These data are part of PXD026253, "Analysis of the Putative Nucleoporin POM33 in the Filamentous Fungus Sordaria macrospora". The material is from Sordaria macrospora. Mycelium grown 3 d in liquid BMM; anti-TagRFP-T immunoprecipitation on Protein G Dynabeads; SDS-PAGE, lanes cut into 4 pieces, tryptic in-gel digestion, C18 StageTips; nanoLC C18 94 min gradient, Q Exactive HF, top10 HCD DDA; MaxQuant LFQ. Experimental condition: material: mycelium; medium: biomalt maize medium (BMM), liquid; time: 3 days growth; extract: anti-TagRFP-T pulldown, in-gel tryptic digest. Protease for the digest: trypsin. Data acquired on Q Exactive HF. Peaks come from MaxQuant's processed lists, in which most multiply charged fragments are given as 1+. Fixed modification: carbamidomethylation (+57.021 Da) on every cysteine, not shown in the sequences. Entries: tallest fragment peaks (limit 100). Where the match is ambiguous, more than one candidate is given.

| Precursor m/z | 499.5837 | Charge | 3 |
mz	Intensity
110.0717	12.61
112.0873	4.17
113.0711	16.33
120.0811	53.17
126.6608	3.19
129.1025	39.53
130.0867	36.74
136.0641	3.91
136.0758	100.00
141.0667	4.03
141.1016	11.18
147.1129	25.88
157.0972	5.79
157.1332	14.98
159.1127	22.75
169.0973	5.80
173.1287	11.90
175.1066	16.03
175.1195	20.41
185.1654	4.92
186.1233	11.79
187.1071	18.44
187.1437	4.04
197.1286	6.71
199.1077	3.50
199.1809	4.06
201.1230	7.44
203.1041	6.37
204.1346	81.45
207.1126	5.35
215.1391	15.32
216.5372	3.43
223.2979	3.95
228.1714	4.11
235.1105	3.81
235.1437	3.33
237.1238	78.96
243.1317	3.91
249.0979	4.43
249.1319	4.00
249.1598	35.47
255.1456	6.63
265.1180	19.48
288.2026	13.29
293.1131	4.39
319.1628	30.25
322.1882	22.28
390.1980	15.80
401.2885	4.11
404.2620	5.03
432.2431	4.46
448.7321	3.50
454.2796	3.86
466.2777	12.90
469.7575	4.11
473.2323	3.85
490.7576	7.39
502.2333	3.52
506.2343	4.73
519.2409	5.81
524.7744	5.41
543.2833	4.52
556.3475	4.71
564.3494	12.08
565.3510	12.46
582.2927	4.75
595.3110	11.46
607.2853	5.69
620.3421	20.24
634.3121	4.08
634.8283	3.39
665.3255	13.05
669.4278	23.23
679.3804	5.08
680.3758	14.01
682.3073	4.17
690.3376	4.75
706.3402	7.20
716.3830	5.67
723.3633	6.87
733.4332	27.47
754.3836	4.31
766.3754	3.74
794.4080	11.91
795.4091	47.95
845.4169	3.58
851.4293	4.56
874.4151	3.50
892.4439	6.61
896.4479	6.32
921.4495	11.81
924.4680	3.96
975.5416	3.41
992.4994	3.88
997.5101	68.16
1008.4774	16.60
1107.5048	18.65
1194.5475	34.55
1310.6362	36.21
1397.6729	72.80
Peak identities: 147.1129: y(1), 204.1346: y(2), 319.1628: y(3), 390.1980: y(4), 519.2409: y(5), 682.3073: y(6), 892.4439: y(8), 524.7744: y(9)²⁺, 582.2927: y(10)²⁺, 1310.6362: y(11), 1397.6729: y(12), 187.1071: b(2), 129.1025: y(1)-H2O, 130.0867: y(1)-NH3, 186.1233: y(2)-H2O, 690.3376: y(12)-H2O²⁺, 169.0973: b(2)-H2O, 159.1127: a(2), 506.2343: internal SFDR, 112.0873: imm(R-NH3), 120.0811: imm(F), 136.0758: imm(Y)
Peptide matches:
1. VSFDRPIYEADGK - very strong
Modified residues: none
Formula: C67H101N17O22
Calculated monoisotopic mass: 1495.7307 Da
Error: -1.0 ppm
Source protein: J domain-containing protein (SMACR_02255, A0A8S8ZEA3)
Position in protein: 571-583
Observed mass: 1495.729 Da
Residues whose order the peaks leave open: P6-I7